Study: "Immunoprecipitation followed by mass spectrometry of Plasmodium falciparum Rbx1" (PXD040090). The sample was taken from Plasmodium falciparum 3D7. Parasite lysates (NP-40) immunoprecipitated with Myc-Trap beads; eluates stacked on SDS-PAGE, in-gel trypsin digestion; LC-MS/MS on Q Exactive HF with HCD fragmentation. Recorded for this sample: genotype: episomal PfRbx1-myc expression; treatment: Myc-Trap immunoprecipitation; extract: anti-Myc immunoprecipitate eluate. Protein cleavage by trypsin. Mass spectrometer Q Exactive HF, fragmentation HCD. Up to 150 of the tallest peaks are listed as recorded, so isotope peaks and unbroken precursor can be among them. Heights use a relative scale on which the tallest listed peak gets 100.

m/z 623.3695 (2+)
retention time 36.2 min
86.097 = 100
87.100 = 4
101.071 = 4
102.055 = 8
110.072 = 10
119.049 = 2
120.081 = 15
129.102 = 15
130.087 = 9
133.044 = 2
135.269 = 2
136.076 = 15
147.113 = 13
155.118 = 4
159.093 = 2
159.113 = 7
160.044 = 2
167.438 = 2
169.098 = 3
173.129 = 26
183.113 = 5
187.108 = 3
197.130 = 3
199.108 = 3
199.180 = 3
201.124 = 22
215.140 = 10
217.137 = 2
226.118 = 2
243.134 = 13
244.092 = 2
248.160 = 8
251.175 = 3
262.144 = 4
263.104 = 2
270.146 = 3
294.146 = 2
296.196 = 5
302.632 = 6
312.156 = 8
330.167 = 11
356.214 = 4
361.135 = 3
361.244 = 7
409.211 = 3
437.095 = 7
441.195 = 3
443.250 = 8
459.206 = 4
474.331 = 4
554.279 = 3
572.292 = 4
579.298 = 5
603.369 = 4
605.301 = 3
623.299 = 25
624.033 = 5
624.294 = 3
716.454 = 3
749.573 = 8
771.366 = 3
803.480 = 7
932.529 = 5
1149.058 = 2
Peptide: LSLESIEILTK, 0.99
Calculated mass: 1244.7228 Da; Error: +1.3 ppm; Share of listed intensity explained: 62%; Protein match: Tripartite motif protein, putative (PF3D7_1307900, Q8IEN6); Precursor neutral mass: 1244.724 Da; Order not shown by the fragments: L1-S2
Matched peaks: immonium L/I (86.10); a2 (173.13); b2 (201.12); y1-H2O (129.10); internal-LE (243.13); y1 (147.11); internal-SLE (330.17); internal-LT (215.14); y1-NH3 (130.09); immonium E (102.06); y2 (248.16); internal-SLE-H2O (312.16); b4 (443.25); y7 (803.48); y3 (361.24); b3-H2O (296.20); y8 (932.53); b2-H2O (183.11); y5 (603.37); y4 (474.33); internal-ESIE (459.21); immonium L/I 13C (87.10); internal-LT-H2O (197.13); y6 (716.45)